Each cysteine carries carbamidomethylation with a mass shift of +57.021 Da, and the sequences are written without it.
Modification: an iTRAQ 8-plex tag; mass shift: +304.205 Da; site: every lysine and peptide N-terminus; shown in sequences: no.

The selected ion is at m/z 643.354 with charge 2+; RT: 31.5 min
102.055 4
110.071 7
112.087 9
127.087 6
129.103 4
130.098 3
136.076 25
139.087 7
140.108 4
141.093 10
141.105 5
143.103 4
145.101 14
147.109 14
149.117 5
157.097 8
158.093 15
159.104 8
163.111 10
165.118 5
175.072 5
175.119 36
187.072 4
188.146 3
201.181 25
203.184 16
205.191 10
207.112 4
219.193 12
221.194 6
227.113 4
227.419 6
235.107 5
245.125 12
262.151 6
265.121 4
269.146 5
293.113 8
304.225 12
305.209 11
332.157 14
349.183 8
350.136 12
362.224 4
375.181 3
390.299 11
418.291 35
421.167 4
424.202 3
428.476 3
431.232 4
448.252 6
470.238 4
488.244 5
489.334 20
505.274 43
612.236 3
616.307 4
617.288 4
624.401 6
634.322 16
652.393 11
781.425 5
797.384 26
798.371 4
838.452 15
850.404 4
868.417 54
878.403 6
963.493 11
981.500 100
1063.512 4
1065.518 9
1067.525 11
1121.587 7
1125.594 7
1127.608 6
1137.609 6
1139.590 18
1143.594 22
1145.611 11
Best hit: LAYEGVSSR
Match probability: 99%
Formula: C49[13C]7H92N15[15N]O18 | Theoretical neutral mass: 1284.6981 Da | Backbone bonds with an ion: 8 of 8 | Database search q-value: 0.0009 | Order not fixed by the main ion series: none
Peak assignments: E immonium (102.055) | R-NH3 immonium (112.087) | internal GV-CO (129.103) | Y immonium (136.076) | internal GV (157.097) | y(1)-NH3 (158.093) | internal SS (175.072) | y(1) (175.119) | internal EG (187.072) | internal AY-CO (207.112) | internal AY (235.107) | y(2)-NH3 (245.125) | y(2) (262.151) | internal YE-CO (265.121) | internal YE (293.113) | y(3)-NH3 (332.157) | y(3) (349.183) | internal YEG (350.136) | a(1) (390.299) | y(4) (448.252) | y(5)-NH3 (488.244) | b(2) (489.334) | y(5) (505.274) | y(6)-H2O (616.307) | y(6)-NH3 (617.288) | a(3) (624.401) | y(6) (634.322) | b(3) (652.393) | y(7) (797.384) | b(5) (838.452) | y(8)-H2O (850.404) | y(8) (868.417)

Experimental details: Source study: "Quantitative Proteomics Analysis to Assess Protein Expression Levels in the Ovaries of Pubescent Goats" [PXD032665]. Organism(s): Capra hircus. The peptides result from digestion with trypsin. Acquired on Q Exactive HF.